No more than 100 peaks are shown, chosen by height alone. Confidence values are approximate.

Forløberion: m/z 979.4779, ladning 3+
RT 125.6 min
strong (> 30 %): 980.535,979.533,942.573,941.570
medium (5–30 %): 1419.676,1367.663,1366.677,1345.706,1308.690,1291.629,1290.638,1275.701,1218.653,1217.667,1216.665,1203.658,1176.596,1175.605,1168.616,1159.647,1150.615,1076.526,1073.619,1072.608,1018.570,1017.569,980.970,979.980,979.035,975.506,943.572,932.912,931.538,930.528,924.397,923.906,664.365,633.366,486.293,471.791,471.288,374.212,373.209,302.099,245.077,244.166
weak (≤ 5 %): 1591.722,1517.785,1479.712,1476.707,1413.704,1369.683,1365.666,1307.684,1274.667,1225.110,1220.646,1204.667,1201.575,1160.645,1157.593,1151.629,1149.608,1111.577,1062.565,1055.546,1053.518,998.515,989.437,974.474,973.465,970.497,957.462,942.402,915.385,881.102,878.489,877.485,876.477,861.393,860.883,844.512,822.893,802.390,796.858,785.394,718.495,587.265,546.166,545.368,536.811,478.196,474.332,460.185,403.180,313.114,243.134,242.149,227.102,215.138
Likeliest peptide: LKLEQDM(+15.99)TTVDEGDEGSMPADIATLLK
Posterior probability: 0.99
Elemental formula: C123H206N30O48S2 | Monoisotopic mass: 2935.4042 Da | Mass error: +2.6 ppm | Backbone bonds with an ion: 14 of 26 | Source protein: SWI/SNF-related matrix-associated actin-dependent regulator of chromatin subfamily A containing DEAD/H box 1 (SMARCAD1, Q9H4L7)
Assignments: y4 474.332; y5 +A 545.368; y8 +ADI 844.512; y9 +P 941.570; y9^2+ 471.288; y10 +M 1072.608; y10^2+ 536.811; y11 +S 1159.647; y12 +G 1216.665; y13 +E 1345.706; y15 +GD 1517.785; y24^3+ 861.393; b9 1076.526; b10 +V 1175.605; b11 +D 1290.638; b12 +E 1419.676; b13 +G 1476.707; b14 +D 1591.722; b15^2+ +E 860.883; b17^2+ +GS 932.912; b8-H2O 957.462; b10-H2O 1157.593; b17-H2O^2+ 923.906; b18-H2O^2+ 989.437; precursor-H2O^3+ 973.465; TL internal 215.138; LE internal 243.134; DE internal 245.077; DEG internal 302.099; y9^2+ isotope 471.791; y9 isotope 942.573; y9 2nd isotope 943.572; y10 isotope 1073.619; y11 isotope 1160.645; y12 isotope 1217.667

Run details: Organism(s): Homo sapiens. How were the ions fragmented? By HCD.